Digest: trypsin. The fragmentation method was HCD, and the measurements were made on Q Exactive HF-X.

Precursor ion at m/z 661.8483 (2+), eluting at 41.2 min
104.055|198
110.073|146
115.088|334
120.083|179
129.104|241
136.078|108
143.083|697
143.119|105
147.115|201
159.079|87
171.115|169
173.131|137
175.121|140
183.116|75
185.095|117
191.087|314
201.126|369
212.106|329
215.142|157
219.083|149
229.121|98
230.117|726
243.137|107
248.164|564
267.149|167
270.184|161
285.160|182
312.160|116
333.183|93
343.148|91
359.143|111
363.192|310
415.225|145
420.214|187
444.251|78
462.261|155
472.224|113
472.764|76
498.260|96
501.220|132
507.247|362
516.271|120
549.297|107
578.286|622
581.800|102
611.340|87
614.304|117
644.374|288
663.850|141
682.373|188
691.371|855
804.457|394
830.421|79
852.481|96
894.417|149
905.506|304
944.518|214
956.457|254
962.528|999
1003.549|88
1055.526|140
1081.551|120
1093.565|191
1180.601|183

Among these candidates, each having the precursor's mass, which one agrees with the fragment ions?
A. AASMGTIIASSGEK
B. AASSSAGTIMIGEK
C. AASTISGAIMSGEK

Choice A, AASMGTIIASSGEK.

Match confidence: strong
Assignments:
147.115  y1 +K
333.183  y3 +GE
420.214  y4 +S
507.247  y5 +S
578.286  y6 +A
691.371  y7 +I
804.457  y8 +I
905.506  y9 +T
962.528  y10 +G
1093.565  y11 +M
1180.601  y12 +S
143.083  b2 +AA
230.117  b3 +S
129.104  y1-H2O
444.251  y9-H2O++
944.518  y10-H2O
472.764  y10-H2O++
581.800  y12-H2O++
212.106  b3-H2O
343.148  b4-H2O
501.220  b6-H2O
614.304  b7-H2O
115.088  a2
159.079  int(AS)
191.087  int(SM-CO)
215.142  int(TI)
219.083  int(SM)
104.055  imm M